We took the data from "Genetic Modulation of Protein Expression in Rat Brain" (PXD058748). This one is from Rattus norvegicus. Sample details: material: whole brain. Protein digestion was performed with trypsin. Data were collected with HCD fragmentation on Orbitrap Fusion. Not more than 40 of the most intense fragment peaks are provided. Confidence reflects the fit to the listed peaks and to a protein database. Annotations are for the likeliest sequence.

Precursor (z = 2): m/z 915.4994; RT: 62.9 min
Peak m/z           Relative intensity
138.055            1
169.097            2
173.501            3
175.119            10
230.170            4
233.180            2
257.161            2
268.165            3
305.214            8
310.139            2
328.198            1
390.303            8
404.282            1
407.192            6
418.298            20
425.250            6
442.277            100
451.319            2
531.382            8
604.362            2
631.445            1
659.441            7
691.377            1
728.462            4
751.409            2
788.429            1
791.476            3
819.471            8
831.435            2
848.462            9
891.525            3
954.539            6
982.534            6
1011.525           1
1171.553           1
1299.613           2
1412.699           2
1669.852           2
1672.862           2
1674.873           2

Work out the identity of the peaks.
175.12 [y1+] | 442.28 [y4+] | 751.41 [y7+] | 848.46 [y8+] | 1011.53 [y9+] | 1171.55 [y10+] | 1299.61 [y11+] | 1412.70 [y12+] | 418.30 [b1+] | 531.38 [b2+] | 659.44 [b3+] | 819.47 [b4+] | 982.53 [b5+] | 257.16 [y2-NH3+] | 328.20 [y3-NH3+] | 425.25 [y4-NH3+] | 831.44 [y8-NH3+] | 390.30 [a1+] | 631.45 [a3+] | 791.48 [a4+] | 954.54 [a5+] | 169.10 [int PA] | 268.17 [int PAV] | 310.14 [int PPD] | 407.19 [int PPPD] | 305.21 [whole tag]

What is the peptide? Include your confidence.
  [TMTpro]-LLQC[Carbamidomethyl]YPPPDPAVR (99%)